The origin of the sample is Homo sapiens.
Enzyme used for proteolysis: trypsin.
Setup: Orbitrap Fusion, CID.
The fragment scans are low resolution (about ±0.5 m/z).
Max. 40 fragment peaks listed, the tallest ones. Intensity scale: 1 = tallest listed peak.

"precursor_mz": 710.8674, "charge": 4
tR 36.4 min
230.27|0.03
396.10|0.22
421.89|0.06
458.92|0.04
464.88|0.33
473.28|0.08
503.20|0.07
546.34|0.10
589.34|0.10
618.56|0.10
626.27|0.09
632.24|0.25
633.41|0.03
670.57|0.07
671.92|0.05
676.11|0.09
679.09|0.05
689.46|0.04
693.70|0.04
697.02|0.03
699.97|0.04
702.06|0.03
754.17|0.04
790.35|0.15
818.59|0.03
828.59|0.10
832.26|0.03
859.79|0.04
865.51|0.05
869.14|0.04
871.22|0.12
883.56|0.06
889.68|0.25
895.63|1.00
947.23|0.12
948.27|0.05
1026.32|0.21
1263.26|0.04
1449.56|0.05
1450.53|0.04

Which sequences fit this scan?
- (+229.16)-QDTEEDEEEDEK(+229.16)DK(+229.16)GK(+229.16)	99%

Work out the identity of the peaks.
ion	m/z
y3++	396.10
b2	473.28
a3 or y8+++	546.34
y9+++	589.34
y10-H2O+++ or y10-NH3+++	626.27
y10+++ or y5++	632.24
y11+++	670.57
y7++	754.17
y8++	818.59
y15+++	828.59
b5	832.26
b6	947.23
b6 iso1	948.27
b13++	1026.32
b10	1449.56
b10 iso1	1450.53